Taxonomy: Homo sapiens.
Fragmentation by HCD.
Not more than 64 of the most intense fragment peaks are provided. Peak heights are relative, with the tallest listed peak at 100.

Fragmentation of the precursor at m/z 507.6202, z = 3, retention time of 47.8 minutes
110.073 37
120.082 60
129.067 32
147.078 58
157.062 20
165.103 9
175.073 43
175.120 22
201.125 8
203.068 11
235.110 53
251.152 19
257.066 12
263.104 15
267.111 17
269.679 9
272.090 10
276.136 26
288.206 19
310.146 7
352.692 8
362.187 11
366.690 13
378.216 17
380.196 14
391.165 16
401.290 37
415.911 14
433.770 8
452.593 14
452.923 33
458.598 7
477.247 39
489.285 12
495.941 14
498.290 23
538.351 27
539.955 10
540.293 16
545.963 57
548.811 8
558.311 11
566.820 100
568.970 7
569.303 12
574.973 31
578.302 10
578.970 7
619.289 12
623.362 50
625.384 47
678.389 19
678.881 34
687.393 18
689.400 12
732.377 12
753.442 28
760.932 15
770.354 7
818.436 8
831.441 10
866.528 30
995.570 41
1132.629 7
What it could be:
  FQLHELQSHLLR - firm, 99%
Theoretical neutral mass: 1519.8259 Da; Bonds covered: 11 of 11; Protein match: Polyunsaturated fatty acid lipoxygenase ALOX15 (ALOX15, P16050); Precursor neutral mass: 1519.839 Da; Residues whose order the peaks leave open: none
Peaks accounted for: 175.120: y1; 288.206: y2; 401.290: y3; 538.351: y4; 269.679: y4^2; 625.384: y5; 753.442: y6; 866.528: y7; 433.770: y7^2; 995.570: y8; 498.290: y8^2; 1132.629: y9; 566.820: y9^2; 378.216: y9^3; 623.362: y10^2; 415.911: y10^3; 687.393: y11^2; 458.598: y11^3; 276.136: b2; 489.285: y8-H2O^2; 558.311: y9-NH3^2; 678.389: y11-H2O^2; 678.881: y11-NH3^2; 760.932: parent^2; 251.152: int LH; 267.111: int HE; 362.187: int LHE-H2O; 380.196: int LHE; 110.073: imm. H; 120.082: imm. F